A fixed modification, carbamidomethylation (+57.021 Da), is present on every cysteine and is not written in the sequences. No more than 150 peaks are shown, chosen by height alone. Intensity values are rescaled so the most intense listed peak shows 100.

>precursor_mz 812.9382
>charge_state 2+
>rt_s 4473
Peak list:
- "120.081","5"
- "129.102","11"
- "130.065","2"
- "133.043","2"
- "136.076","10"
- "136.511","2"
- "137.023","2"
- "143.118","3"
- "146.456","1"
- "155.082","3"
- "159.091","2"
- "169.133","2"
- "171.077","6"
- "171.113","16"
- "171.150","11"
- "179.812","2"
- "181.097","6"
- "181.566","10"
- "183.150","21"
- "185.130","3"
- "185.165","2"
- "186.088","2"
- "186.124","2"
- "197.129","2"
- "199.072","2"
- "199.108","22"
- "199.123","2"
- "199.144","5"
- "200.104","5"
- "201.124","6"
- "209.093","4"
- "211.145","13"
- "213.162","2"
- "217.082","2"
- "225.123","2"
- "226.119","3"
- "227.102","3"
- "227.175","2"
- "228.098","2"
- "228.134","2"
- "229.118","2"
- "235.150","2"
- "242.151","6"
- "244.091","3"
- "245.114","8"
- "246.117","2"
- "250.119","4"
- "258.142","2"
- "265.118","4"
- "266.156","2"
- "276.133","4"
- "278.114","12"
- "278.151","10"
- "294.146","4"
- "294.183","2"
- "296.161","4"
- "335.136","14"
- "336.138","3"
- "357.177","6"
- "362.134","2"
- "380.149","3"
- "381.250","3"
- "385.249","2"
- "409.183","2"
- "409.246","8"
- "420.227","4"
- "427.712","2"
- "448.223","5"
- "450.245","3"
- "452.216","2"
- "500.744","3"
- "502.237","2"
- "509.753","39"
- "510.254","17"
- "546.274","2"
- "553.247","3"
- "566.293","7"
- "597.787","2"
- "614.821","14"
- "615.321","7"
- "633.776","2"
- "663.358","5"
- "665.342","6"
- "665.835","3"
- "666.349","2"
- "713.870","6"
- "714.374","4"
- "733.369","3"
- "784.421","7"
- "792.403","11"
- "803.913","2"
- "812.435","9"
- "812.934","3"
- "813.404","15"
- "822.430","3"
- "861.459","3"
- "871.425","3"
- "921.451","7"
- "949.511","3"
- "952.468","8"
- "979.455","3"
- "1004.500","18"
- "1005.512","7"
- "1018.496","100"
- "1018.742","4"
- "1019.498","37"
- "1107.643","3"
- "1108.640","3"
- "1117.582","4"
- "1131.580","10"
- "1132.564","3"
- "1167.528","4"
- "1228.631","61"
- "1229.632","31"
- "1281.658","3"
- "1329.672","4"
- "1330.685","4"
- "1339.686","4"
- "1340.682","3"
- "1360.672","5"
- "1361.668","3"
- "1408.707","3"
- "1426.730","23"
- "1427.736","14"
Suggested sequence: VVPTPLPEENVQRF (0.98)
Mods: none | Theoretical neutral mass: 1623.8621 Da | Explained intensity: 62% | Backbone bonds with an ion: 9 of 13 | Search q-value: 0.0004 | Source protein: Myotubularin-related protein 12 (MTMR12, Q9C0I1) | Residues: 244-257 | Measured neutral mass: 1623.862 Da | Stretches of unproven order: N10-V11, Q12-F14
Fragment ions:
450.245,y(3)
663.358,y(5)
792.403,y(6)
921.451,y(7)
1018.496,y(8)
509.753,y(8)++
1131.580,y(9)
566.293,y(9)++
1228.631,y(10)
614.821,y(10)++
1329.672,y(11)
665.342,y(11)++
1426.730,y(12)
713.870,y(12)++
199.144,b(2)
452.216,y(7)-H2O++
500.744,y(8)-H2O++
1408.707,y(12)-H2O
171.150,a(2)
812.934,precursor++
169.133,VP-CO internal
171.113,PT-CO internal
181.097,PT-H2O internal
183.150,PL-CO internal
197.129,VP internal
199.108,PT internal
209.093,PE-H2O internal
211.145,PL internal
227.102,PE internal
228.134,VQ internal
244.091,EN internal
278.151,PTP-H2O internal
296.161,PTP internal
409.246,PTPL internal
120.081,F immonium
510.254,y(8)++ M+1
615.321,y(10)++ M+1
714.374,y(12)++ M+1
1019.498,y(8) M+1
1229.632,y(10) M+1
1330.685,y(11) M+1
1427.736,y(12) M+1

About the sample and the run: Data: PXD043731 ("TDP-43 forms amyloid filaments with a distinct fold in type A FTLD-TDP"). The sample comes from Homo sapiens. Peptides were generated by digestion with chymotrypsin. Instrument: Orbitrap Eclipse (fragmentation by HCD).